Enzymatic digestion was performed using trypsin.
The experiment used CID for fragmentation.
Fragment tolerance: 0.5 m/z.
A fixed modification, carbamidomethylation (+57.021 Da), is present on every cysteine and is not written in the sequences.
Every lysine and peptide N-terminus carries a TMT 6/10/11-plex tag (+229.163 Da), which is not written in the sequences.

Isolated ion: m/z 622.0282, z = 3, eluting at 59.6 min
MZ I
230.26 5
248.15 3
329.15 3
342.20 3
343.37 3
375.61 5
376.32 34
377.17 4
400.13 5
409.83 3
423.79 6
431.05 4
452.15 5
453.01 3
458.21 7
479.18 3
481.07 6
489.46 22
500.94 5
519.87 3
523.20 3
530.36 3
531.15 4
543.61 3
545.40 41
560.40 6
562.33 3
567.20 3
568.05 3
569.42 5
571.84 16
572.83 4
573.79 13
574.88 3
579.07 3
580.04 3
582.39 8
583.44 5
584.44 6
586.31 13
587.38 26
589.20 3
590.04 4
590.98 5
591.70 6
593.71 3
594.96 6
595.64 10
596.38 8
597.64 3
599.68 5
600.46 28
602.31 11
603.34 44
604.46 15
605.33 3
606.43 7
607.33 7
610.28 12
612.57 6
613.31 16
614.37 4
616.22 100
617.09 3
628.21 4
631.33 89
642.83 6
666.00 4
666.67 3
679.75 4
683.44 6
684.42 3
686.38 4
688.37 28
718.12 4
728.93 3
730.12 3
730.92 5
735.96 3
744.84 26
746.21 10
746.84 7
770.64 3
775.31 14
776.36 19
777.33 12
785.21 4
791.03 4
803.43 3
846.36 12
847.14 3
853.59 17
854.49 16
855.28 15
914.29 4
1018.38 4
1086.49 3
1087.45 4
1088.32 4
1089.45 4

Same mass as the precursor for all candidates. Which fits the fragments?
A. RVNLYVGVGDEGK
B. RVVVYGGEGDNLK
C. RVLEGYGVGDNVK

The answer is B.

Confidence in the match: very strong, 99%
Fragment matches:
* 616.22 = prec-H2O+++
* 631.33 = b10++
* 603.34 = y3
* 545.40 = b8++
* 376.32 = y1
* 688.37 = b11++
* 744.84 = b12++
* 489.46 = y2
* 604.46 = y3 13C
* 775.31 = y5
* 573.79 = b9++
* 586.31 = y3-NH3
* 846.36 = b5
* 582.39 = y9-H2O++
* 584.44 = b3
* 683.44 = b4
* 377.17 = y1 13C
* 684.42 = b4 13C